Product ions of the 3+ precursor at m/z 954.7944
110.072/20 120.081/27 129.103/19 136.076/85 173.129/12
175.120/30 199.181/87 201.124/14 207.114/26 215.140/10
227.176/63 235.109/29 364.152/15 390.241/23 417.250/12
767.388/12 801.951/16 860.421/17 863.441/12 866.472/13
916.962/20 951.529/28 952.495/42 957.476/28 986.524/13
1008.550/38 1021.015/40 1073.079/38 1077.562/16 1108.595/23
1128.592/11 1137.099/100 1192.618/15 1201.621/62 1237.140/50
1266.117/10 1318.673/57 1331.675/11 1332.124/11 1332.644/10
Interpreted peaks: 175.120 (y1 +R), 417.250 (y3 +LE), 767.388 (y14^2), 860.421 (y16^2 +GE), 916.962 (y17^2 +L), 952.495 (y18^2 +A), 1021.015 (y19^2 +H), 1077.562 (y20^2 +L), 1266.117 (y23^2 +DDF), 201.124 (b2 +VT), 173.129 (a2), 110.072 (imm. H), 120.081 (imm. F)
ID: VTMDDFLHALGEVRPAFGASTDDLER
Assignment confidence: very likely
Close rivals: none close
Calculated mass: 2861.3654 Da
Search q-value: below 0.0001
Measured neutral mass: 2861.361 Da
Order not fixed by the main ion series: V1-T2, D4-F6, G11-E12, V13-D23, L24-E25

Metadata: Enzymatic digestion was performed using trypsin. Peptides were fragmented with HCD.